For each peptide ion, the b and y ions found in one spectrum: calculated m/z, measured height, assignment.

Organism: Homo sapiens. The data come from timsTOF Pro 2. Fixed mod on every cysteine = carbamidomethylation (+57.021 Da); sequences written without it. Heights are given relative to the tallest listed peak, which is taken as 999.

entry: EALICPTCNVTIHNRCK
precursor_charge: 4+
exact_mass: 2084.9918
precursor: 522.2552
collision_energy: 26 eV
x: [314.171, 427.255, 464.743, 571.298, 577.287, 651.314, 684.339, 701.838, 714.346, 750.364, 827.430, 830.379, 928.478, 1027.547]
ab: [686, 668, 916, 839, 313, 579, 360, 999, 816, 550, 355, 857, 319, 384]
ann: ["b3", "b4", "y7++", "y9++", "y4", "y10++", "b6", "y11++", "y5", "y12++", "y6", "y13++", "y7", "y8"]

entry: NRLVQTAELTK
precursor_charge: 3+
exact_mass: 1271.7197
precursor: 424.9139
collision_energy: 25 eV
x: [271.151, 356.709, 361.245, 384.235, 483.304, 490.287, 611.362, 662.372, 712.410, 912.490, 1025.574]
ab: [894, 736, 587, 938, 938, 745, 648, 710, 999, 552, 806]
ann: ["b2", "b6++", "y3", "b3", "b4", "y4", "b5", "y6", "b6", "b8", "b9"]

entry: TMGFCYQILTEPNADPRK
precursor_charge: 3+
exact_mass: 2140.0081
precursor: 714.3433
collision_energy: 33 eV
x: [290.117, 399.217, 400.267, 437.185, 463.738, 514.262, 515.294, 570.804, 586.331, 597.216, 691.375, 700.374, 760.279, 772.907, 797.426, 852.922, 888.338, 926.457, 926.469, 954.967, 1001.422, 1027.517, 1114.506, 1140.601, 1253.685, 1381.743]
ab: [38, 465, 560, 265, 575, 473, 428, 515, 178, 250, 390, 174, 231, 409, 480, 344, 185, 246, 409, 999, 265, 246, 310, 34, 337, 76]
ann: ["b3", "y7++", "y3", "b4", "y8++", "y9++", "y4", "y10++", "y5", "b5", "y12++", "y6", "b6", "y13++", "y7", "y14++", "b7", "y15++", "y8", "y16++", "b8", "y9", "b9", "y10", "y11", "y12"]

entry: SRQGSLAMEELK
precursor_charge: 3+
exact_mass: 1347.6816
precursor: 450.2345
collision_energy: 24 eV
x: [516.253, 518.282, 629.337, 649.323, 700.374, 720.360, 833.444]
ab: [787, 858, 330, 936, 999, 677, 488]
ann: ["b5", "y4", "b6", "y5", "b7", "y6", "y7"]

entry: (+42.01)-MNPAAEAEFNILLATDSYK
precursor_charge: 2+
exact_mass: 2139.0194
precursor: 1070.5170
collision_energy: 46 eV
x: [385.154, 397.208, 456.191, 512.235, 527.228, 613.283, 656.271, 684.320, 727.308, 797.404, 856.351, 910.488, 1003.419, 1023.572, 1117.462, 1137.615, 1230.546, 1284.683, 1343.630, 1413.726, 1484.763, 1613.806, 1684.843]
ab: [415, 242, 999, 556, 765, 427, 737, 564, 657, 395, 334, 495, 326, 214, 342, 298, 177, 169, 222, 218, 314, 415, 310]
ann: ["b3", "y3", "b4", "y4", "b5", "y5", "b6", "y6", "b7", "y7", "b8", "y8", "b9", "y9", "b10", "y10", "b11", "y11", "b12", "y12", "y13", "y14", "y15"]

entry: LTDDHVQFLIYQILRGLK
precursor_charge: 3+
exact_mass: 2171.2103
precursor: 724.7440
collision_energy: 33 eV
x: [414.277, 445.193, 473.319, 495.808, 535.269, 582.252, 586.404, 681.320, 699.488, 737.372, 746.456, 827.546, 864.520, 956.447, 979.547, 990.609, 1069.531, 1182.615, 1216.778]
ab: [538, 453, 876, 999, 853, 722, 745, 653, 546, 799, 968, 615, 622, 353, 461, 423, 315, 207, 507]
ann: ["y7++", "b4", "y4", "y8++", "b9++", "b5", "y5", "b6", "y6", "b12++", "y12++", "y7", "y14++", "b8", "y16++", "y8", "b9", "b10", "y10"]

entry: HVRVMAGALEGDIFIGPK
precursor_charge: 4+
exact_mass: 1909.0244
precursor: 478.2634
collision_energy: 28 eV
x: [244.166, 301.187, 347.694, 376.205, 411.724, 414.271, 468.266, 488.261, 492.304, 532.787, 544.803, 561.298, 561.340, 618.811, 623.345, 674.424, 751.403, 789.451, 822.440, 846.472, 935.524, 975.515, 1064.567, 1236.615]
ab: [439, 391, 259, 367, 999, 268, 310, 178, 364, 448, 322, 445, 292, 367, 406, 527, 105, 250, 430, 244, 214, 208, 129, 93]
ann: ["y2", "y3", "b6++", "b7++", "b8++", "y4", "b9++", "y9++", "b4", "b10++", "y10++", "b11++", "y5", "b12++", "b5", "y6", "b7", "y7", "b8", "y8", "b9", "y9", "b10", "b12"]

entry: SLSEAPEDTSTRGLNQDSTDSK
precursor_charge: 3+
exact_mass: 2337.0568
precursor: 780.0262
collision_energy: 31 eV
x: [288.155, 417.198, 488.235, 537.251, 666.307, 704.837, 714.330, 722.849, 755.361, 780.337, 812.874, 829.357, 877.395, 894.380, 925.922, 961.440, 1017.437, 1025.962, 1069.478, 1274.586]
ab: [355, 256, 521, 209, 252, 541, 515, 359, 421, 531, 362, 226, 378, 239, 999, 395, 335, 478, 750, 232]
ann: ["b3", "b4", "b5", "y5", "b13++", "y13++", "b7", "b14++", "y14++", "y7", "y15++", "b8", "y16++", "y8", "y17++", "y18++", "b10", "y19++", "y20++", "b12"]

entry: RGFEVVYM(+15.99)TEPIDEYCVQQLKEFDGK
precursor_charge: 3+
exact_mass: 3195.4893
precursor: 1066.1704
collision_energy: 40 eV
x: [466.230, 490.241, 596.322, 688.378, 723.367, 851.441, 1228.567]
ab: [999, 624, 624, 782, 649, 441, 383]
ann: ["y4", "b4", "y10++", "b6", "y6", "b7", "b10"]